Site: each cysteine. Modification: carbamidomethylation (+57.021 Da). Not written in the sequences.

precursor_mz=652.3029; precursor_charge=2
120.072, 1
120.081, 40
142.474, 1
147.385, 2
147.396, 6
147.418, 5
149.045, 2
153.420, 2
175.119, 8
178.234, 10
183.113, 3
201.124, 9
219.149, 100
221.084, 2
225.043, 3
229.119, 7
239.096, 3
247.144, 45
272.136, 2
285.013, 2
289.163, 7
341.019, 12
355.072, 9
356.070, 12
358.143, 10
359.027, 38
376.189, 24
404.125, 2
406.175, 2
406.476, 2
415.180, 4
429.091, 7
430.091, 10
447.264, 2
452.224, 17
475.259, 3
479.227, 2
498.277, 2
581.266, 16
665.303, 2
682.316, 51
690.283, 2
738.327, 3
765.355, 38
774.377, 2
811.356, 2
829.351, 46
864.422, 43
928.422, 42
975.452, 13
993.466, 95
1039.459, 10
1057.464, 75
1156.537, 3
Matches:
  FVEVM[Oxidation]TEYNR, probability 99%
Mods: oxidation on M5; Monoisotopic mass: 1302.5914 Da; Intensity explained: 80%; Bond coverage: 9 of 9; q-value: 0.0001; Stretches of unproven order: none
Fragment annotation:
120.072, 1 = n/a
120.081, 40 = imm(F)
142.474, 1 = n/a
147.385, 2 = n/a
147.396, 6 = n/a
147.418, 5 = n/a
149.045, 2 = n/a
153.420, 2 = n/a
175.119, 8 = y1
178.234, 10 = n/a
183.113, 3 = n/a
201.124, 9 = internal VE-CO
219.149, 100 = a2
221.084, 2 = n/a
225.043, 3 = n/a
229.119, 7 = internal VE
239.096, 3 = n/a
247.144, 45 = b2
272.136, 2 = y2-NH3
285.013, 2 = n/a
289.163, 7 = y2
341.019, 12 = n/a
355.072, 9 = n/a
356.070, 12 = n/a
358.143, 10 = n/a
359.027, 38 = n/a
376.189, 24 = b3
404.125, 2 = n/a
406.175, 2 = y6-H2O++
406.476, 2 = n/a
415.180, 4 = y6++
429.091, 7 = n/a
430.091, 10 = n/a
447.264, 2 = a4
452.224, 17 = y3
475.259, 3 = b4
479.227, 2 = n/a
498.277, 2 = n/a
581.266, 16 = y4
665.303, 2 = n/a
682.316, 51 = y5
690.283, 2 = n/a
738.327, 3 = n/a
765.355, 38 = y6-CH4SO
774.377, 2 = n/a
811.356, 2 = n/a
829.351, 46 = y6
864.422, 43 = y7-CH4SO
928.422, 42 = y7
975.452, 13 = n/a
993.466, 95 = y8-CH4SO
1039.459, 10 = y8-H2O
1057.464, 75 = y8
1156.537, 3 = y9

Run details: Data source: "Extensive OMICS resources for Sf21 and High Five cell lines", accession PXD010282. The study covers Spodoptera frugiperda and Trichoplusia ni. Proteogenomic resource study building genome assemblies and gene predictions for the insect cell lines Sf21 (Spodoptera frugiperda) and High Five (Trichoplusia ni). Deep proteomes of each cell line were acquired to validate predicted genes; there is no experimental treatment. The sample: strain: High Five; material: cells; extract: tryptic peptides, high pH reversed-phase prefractionated; method: MaxQuant Andromeda peak list, HCD FTMS. Enzyme: trypsin. Fragments with a clear isotope pattern were recalculated as singly charged ions.